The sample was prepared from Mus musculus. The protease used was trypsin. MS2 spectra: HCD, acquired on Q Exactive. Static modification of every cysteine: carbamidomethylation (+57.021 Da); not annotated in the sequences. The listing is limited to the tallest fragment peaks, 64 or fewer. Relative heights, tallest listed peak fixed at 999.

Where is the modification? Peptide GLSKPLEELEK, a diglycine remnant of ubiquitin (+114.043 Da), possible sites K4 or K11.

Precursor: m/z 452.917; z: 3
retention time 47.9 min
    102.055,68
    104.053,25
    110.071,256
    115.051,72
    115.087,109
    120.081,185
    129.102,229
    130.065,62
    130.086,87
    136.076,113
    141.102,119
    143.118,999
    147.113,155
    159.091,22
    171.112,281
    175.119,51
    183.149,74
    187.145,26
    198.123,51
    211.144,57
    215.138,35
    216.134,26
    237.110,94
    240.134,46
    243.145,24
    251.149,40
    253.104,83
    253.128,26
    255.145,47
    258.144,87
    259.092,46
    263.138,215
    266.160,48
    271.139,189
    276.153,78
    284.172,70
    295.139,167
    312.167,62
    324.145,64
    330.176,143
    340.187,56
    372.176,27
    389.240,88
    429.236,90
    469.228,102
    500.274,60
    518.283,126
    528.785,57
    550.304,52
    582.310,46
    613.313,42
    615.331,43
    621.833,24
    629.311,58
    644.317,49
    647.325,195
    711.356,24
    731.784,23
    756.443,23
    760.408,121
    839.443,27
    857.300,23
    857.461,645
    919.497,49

The evidence from y1 at 147.113, y5 at 647.325 and y7 at 857.461 fits K4 and not K11. The modification resides on K4; written in full, GLSK[GG]PLEELEK.

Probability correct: 99%
Fragment matches:
147.113 → y1
276.153 → y2
389.240 → y3
518.283 → y4
647.325 → y5
760.408 → y6
857.461 → y7
429.236 → y7 2+
550.304 → y8 2+
171.112 → b2
258.144 → b3
129.102 → y1-H2O
130.086 → y1-NH3
500.274 → y4-H2O
629.311 → y5-H2O
839.443 → y7-H2O
240.134 → b3-H2O
143.118 → a2
183.149 → internal PL-CO
211.144 → internal PL
259.092 → internal EE
312.167 → internal SK[GG]-H2O
330.176 → internal SK[GG]
340.187 → internal PLE
372.176 → internal LEE
469.228 → internal PLEE
582.310 → internal PLEEL
711.356 → internal PLEELE
102.055 → E immonium